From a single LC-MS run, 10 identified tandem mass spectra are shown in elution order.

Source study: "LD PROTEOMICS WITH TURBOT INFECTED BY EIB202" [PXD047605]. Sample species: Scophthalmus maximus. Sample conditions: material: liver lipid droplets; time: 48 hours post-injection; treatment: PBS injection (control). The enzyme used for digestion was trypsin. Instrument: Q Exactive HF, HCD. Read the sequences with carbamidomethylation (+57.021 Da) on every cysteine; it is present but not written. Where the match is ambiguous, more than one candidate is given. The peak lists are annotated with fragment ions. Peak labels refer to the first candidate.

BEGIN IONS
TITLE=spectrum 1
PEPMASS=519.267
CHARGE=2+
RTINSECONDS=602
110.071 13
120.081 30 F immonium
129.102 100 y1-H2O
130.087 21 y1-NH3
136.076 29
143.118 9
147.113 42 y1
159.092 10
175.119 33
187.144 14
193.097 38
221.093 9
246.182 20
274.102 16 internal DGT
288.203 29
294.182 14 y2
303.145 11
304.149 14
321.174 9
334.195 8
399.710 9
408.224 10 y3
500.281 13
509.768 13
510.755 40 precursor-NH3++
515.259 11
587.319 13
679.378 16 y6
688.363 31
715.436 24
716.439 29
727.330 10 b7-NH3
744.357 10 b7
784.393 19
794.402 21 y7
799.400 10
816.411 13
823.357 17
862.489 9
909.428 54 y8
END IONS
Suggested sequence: KDDGTLNFK (secure)
Backbone bonds with an ion: 6 of 8

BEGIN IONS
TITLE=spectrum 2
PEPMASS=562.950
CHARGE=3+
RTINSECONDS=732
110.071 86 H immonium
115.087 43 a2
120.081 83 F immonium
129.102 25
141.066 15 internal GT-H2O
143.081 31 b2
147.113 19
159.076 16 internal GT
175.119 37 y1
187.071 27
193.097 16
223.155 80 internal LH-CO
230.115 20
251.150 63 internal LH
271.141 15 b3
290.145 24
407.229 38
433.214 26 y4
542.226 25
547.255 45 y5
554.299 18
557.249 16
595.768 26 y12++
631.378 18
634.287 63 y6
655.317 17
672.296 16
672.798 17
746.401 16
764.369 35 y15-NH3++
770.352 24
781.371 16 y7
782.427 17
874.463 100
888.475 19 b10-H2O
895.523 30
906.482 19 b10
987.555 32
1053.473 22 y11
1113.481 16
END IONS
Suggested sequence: AAQILHGGGTFSNSGNR (secure)
Backbone bonds with an ion: 9 of 16

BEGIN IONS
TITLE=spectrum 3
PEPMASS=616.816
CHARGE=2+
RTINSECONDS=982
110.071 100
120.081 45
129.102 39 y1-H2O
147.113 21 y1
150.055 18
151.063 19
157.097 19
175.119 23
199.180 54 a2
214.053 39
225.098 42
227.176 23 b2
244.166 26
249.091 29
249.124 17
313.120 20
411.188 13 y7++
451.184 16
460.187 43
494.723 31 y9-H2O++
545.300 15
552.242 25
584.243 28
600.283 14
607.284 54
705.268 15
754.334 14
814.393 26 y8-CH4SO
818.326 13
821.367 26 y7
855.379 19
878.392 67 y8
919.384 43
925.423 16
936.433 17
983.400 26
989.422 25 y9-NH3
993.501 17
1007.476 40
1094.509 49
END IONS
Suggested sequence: ILQGPSDDIM(+15.99)K (probable)
Backbone bonds with an ion: 4 of 10

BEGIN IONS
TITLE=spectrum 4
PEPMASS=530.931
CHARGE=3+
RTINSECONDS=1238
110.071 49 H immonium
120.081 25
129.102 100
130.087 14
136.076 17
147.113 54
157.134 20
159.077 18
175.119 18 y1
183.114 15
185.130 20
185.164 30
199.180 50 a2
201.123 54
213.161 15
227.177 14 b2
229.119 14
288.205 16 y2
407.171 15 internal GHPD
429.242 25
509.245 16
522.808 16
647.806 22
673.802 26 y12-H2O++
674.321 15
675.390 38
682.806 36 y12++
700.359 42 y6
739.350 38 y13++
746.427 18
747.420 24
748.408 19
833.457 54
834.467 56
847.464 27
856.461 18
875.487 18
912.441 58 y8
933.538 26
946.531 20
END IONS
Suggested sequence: LLEEGHPDPDAELR (probable)
Backbone bonds with an ion: 6 of 13

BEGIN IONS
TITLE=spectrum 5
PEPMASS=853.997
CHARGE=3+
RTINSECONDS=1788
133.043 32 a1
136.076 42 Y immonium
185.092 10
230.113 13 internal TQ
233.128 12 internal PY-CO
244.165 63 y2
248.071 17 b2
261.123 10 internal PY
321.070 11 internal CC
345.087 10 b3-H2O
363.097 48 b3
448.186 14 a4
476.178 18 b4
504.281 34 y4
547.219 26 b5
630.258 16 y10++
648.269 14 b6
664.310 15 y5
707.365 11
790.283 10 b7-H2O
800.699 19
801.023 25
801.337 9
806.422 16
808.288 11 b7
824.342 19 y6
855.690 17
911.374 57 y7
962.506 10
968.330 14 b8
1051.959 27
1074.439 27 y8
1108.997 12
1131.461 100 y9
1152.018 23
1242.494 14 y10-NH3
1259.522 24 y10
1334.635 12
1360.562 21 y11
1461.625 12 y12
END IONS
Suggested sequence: CSDLATCCMTTQGYSCCPYPK (secure)
Backbone bonds with an ion: 17 of 20

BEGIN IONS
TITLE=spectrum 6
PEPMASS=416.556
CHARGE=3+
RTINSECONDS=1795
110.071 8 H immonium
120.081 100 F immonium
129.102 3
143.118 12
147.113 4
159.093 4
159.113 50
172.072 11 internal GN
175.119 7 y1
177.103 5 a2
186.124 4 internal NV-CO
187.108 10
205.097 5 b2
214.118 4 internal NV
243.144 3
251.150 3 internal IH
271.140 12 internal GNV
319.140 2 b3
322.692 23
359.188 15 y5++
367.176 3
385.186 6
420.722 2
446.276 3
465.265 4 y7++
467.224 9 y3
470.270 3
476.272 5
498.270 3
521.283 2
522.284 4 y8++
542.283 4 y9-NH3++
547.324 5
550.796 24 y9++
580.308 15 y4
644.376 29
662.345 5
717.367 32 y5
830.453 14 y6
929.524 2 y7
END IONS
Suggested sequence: FGNVIHLYER (secure)
Backbone bonds with an ion: 8 of 9

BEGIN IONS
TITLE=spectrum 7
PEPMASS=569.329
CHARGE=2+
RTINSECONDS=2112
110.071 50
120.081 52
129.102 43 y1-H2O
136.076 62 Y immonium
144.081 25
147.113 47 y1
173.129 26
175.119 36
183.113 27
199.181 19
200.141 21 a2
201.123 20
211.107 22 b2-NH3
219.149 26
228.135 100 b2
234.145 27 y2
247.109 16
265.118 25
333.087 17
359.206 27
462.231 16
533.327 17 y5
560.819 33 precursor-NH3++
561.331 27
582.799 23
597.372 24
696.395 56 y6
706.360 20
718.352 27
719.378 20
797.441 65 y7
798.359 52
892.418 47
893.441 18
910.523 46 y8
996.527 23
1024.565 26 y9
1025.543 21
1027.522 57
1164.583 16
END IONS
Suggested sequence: LNLTYTVVSK (secure)
Backbone bonds with an ion: 7 of 9

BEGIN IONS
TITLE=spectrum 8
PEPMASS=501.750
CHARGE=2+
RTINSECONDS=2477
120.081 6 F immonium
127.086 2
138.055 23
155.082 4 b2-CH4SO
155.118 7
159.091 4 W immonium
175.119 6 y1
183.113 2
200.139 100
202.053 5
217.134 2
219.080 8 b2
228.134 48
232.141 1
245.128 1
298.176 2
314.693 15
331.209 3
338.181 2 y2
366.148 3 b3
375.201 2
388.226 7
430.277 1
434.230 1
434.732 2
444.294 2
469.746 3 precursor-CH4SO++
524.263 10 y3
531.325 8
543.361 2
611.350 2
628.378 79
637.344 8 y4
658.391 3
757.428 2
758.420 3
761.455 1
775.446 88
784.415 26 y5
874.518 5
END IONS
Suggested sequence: AM(+15.99)FIWYR (probable)
Backbone bonds with an ion: 5 of 6

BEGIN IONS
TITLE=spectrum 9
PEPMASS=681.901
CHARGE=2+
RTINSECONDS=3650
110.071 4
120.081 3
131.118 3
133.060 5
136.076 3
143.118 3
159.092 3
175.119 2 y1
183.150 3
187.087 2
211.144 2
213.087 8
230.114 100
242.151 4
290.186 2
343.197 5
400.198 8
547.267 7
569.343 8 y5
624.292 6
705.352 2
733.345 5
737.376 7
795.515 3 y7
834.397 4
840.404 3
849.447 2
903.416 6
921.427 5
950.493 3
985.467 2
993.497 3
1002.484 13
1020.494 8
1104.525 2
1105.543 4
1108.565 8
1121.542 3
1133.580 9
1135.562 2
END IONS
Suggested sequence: IDEPILLPPSIR (probable)
Backbone bonds with an ion: 3 of 11

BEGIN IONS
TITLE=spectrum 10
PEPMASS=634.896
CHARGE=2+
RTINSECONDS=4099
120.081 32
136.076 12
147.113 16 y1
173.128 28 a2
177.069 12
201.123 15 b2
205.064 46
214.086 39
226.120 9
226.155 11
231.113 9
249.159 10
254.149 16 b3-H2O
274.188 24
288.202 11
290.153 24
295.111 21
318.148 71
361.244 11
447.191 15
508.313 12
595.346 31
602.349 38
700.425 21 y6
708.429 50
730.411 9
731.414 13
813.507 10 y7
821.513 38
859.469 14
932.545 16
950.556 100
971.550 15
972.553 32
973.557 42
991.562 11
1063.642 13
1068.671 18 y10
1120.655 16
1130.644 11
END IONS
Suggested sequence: TVAALLPTLLEK (probable)
Backbone bonds with an ion: 4 of 11
Probable co-eluting peptide: M(+15.99)GIEILSFTIK, 2+, precursor 634.35. Ions: b2 205.064, b3 318.148, y3 361.244, b4 447.191, y4 508.313, y5 595.346, y6 708.429, y7 821.513, y8 950.556, y9 1063.642, y10 1120.655